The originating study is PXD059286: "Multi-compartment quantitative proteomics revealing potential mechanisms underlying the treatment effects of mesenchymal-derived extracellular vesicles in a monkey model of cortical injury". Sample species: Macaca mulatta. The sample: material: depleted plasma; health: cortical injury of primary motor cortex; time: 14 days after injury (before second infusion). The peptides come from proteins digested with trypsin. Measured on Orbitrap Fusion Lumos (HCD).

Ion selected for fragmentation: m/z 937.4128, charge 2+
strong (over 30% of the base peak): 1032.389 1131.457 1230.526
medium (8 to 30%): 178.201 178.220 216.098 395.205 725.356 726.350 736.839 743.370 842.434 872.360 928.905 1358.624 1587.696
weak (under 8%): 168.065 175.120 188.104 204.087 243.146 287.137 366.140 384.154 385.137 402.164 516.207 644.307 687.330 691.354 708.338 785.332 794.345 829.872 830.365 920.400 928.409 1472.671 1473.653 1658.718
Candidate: NTADNKVVC[+57.0215]SC[+57.0215]TEGYR
Estimated confidence: 0.99
Modified residues: carbamidomethylation on C9 and carbamidomethylation on C11
Molecular formula: C74H120N24O29S2
Precursor error: +0.9 ppm
Intensity explained: 85%
Backbone bonds with an ion: 11 of 15
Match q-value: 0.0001
Measured neutral mass: 1872.811 Da
Order not fixed by the main ion series: N1-T2, C11-E13, G14-Y15
Matched peaks: 175.120: y1, 188.104: a2, 216.098: b2, 243.146: internal-NK, 287.137: b3, 384.154: b4-H2O, 385.137: b4-NH3, 395.205: y3, 402.164: b4, 516.207: b5, 644.307: b6, 725.356: b7-H2O, 726.350: b7-NH3, 736.839: y12^2, 743.370: b7, 785.332: y6, 794.345: y13^2, 829.872: y14^2, 842.434: b8, 872.360: y7, 928.409: p-H2O^2, 928.905: p-NH3^2, 1032.389: y8, 1131.457: y9, 1230.526: y10, 1358.624: y11, 1472.671: y12, 1587.696: y13, 1658.718: y14